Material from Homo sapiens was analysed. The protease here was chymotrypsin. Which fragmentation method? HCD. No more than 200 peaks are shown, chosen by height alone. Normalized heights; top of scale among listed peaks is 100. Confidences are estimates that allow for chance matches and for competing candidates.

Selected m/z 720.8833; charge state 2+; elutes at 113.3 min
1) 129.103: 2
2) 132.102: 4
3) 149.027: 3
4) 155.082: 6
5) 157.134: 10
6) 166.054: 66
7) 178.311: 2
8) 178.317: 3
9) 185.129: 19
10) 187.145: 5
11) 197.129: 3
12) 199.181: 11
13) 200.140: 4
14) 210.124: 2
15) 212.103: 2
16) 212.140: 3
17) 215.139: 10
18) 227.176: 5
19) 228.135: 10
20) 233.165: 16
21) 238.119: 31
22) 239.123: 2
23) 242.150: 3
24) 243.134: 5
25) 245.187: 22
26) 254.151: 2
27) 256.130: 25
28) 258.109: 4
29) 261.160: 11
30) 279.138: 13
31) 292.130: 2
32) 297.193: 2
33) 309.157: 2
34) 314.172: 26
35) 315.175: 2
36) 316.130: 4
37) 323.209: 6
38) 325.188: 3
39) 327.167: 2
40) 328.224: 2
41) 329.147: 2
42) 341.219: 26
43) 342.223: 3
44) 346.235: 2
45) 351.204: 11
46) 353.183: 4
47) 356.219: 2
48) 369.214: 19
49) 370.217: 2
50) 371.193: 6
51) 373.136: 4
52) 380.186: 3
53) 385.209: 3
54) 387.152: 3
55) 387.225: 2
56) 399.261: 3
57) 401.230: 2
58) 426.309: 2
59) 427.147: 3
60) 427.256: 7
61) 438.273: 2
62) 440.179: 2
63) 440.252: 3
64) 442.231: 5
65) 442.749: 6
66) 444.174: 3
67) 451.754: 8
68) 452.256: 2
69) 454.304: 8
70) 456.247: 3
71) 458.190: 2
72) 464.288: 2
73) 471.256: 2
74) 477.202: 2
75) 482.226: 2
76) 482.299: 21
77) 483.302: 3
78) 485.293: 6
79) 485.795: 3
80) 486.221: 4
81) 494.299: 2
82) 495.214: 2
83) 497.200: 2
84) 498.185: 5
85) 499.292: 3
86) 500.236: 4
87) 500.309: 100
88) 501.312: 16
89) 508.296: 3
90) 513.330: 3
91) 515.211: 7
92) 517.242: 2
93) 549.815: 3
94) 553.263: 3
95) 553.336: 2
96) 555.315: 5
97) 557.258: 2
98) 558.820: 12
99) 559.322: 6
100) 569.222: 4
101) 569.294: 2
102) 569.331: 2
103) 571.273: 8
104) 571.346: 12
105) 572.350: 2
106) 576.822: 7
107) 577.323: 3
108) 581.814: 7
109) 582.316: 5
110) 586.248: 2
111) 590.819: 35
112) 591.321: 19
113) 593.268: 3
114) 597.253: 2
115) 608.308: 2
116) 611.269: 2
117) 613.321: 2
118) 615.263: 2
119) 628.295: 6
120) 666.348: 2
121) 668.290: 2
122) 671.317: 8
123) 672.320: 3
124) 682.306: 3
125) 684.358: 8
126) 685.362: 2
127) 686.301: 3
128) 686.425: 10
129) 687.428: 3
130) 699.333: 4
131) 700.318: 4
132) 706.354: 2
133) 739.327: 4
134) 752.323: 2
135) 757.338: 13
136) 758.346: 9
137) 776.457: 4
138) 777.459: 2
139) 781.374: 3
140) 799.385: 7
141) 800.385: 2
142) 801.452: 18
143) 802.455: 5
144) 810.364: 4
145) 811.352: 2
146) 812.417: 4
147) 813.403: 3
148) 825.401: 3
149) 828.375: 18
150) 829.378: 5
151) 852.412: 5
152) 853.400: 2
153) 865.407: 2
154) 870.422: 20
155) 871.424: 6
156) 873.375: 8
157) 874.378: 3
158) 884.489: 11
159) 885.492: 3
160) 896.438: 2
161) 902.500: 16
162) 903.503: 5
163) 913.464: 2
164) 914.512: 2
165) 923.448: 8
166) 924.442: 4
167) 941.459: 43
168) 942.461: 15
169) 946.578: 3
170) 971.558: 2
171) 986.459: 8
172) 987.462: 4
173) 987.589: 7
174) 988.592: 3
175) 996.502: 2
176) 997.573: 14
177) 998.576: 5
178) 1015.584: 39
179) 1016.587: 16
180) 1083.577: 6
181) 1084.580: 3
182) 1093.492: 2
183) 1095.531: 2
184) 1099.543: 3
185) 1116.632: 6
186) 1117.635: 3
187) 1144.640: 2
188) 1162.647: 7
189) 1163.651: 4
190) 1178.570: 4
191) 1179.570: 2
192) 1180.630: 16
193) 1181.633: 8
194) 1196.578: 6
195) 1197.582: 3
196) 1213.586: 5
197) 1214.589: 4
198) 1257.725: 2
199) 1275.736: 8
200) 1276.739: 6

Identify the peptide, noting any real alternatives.
ALEIQEDAAPGTLL
Conf.: confident
Also possible: none

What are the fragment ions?
132.102 [y1+] | 157.134 [a2+] | 185.129 [b2+] | 227.176 [y2-H2O+] | 238.119 [int(PGT-H2O)] | 239.123 [int(PGT-H2O) 13C] | 245.187 [y2+] | 256.130 [int(PGT)] | 258.109 [int(DAA)] | 314.172 [b3+] | 315.175 [b3+ 13C] | 327.167 [int(APGT)] | 328.224 [y3-H2O+] | 346.235 [y3+] | 353.183 [int(EIQ-H2O)] | 356.219 [int(LEI)] | 369.214 [int(PGTL)] | 370.217 [int(PGTL) 13C] | 371.193 [int(EIQ)] | 373.136 [int(QED)] | 387.152 [int(EDAA)] | 399.261 [a4+] | 427.256 [b4+] | 444.174 [int(QEDA)] | 482.299 [y5-H2O+] | 483.302 [y5-H2O+ 13C] | 486.221 [int(IQED)] | 500.236 [int(EIQE)] | 500.309 [y5+] | 501.312 [y5+ 13C] | 553.336 [y6-H2O+] | 555.315 [b5+] | 571.346 [y6+] | 572.350 [y6+ 13C] | 666.348 [b6-H2O+] | 684.358 [b6+] | 685.362 [b6+ 13C] | 781.374 [b7-H2O+] | 799.385 [b7+] | 800.385 [b7+ 13C] | 852.412 [b8-H2O+] | 853.400 [b8-NH3+] | 870.422 [b8+] | 871.424 [b8+ 13C] | 913.464 [a9+] | 923.448 [b9-H2O+] | 941.459 [b9+] | 942.461 [b9+ 13C] | 996.502 [y10-H2O+] | 1095.531 [b11+] | 1178.570 [b12-H2O+] | 1179.570 [b12-H2O+ 13C] | 1196.578 [b12+] | 1197.582 [b12+ 13C]

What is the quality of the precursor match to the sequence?
By calculation the m/z is 720.8827, which means an error of +0.9 ppm.